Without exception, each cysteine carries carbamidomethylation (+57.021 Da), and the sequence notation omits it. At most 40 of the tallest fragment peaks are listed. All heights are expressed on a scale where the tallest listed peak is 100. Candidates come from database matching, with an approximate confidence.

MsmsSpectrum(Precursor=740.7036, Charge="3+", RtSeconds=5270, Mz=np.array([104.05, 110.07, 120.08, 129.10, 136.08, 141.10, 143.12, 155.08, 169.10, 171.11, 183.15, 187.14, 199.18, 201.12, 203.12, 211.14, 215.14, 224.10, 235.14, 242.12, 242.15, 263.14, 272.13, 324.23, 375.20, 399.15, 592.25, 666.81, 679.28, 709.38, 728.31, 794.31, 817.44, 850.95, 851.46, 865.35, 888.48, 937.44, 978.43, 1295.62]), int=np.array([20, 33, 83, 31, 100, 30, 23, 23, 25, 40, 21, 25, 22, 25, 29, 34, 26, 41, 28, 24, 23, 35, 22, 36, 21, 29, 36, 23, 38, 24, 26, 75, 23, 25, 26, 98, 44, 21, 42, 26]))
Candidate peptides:
  VAAFLDSLAPGSIIADSGCGNGK: 90%
Elemental formula: C95H154N26O33S
Mass error: -0.1 ppm
Share of listed intensity explained: 56%
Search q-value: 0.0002
Source protein: Fe2OG dioxygenase domain-containing protein (Mp_5g06530, A0AAF6BFL5)
Position in protein: 475-497
Neutral mass: 2219.089 Da
Residues whose order the peaks leave open: V1-A2, F4-L8, P10-I13, G18-C19, G20-K23
Peak identities: 120.08 [imm F]; 129.10 [y1-H2O]; 141.10 [AP-CO internal]; 143.12 [a2]; 155.08 [PG internal]; 169.10 [AP internal]; 171.11 [b2]; 201.12 [SL internal]; 224.10 [PGS-H2O internal]; 242.12 [PGS internal]; 242.15 [b3]; 375.20 [y4]; 592.25 [y6]; 666.81 [y14²⁺]; 679.28 [y7]; 794.31 [y8]; 817.44 [b8]; 865.35 [y9]; 888.48 [b9]; 978.43 [y10]

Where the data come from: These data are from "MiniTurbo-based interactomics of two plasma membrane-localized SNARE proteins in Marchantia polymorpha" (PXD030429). Species sampled: Marchantia polymorpha. The peptides come from proteins digested with trypsin. Instrument used: Q Exactive. Fragmentation used: HCD.